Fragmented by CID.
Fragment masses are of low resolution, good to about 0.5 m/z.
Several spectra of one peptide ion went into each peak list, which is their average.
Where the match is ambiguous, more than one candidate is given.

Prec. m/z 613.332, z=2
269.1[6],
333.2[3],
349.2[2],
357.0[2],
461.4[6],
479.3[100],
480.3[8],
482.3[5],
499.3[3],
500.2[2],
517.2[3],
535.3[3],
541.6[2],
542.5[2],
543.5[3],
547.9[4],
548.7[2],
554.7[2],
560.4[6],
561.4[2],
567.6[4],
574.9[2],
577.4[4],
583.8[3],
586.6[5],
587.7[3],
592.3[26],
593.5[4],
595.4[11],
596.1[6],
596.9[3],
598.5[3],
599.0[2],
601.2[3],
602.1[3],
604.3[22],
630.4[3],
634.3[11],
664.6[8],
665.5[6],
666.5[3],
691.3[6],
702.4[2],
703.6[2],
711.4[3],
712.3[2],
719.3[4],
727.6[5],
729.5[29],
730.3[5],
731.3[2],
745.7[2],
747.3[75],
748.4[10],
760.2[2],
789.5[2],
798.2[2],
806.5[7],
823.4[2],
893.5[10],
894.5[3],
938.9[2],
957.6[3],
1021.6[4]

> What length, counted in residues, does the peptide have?
12 residues in total.

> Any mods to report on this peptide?
No, none to report.

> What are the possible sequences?
GFGASDVIPIHL
Estimated probability: 0.99

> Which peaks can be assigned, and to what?
- 269.1: y2
- 333.2: b4
- 479.3: y4
- 480.3: y4 isotope
- 517.2: b6-H2O
- 535.3: b6
- 592.3: y5
- 604.3: prec-H2O++
- 634.3: b7
- 719.3: a8
- 747.3: b8
- 748.4: b8 isotope
- 806.5: y7
- 893.5: y8
- 894.5: y8 isotope
- 957.6: b10
- 1021.6: y10

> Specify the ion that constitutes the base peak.
The annotation at m/z 479.3 is y4, which stands for the last 4 residues (PIHL), charge 1+.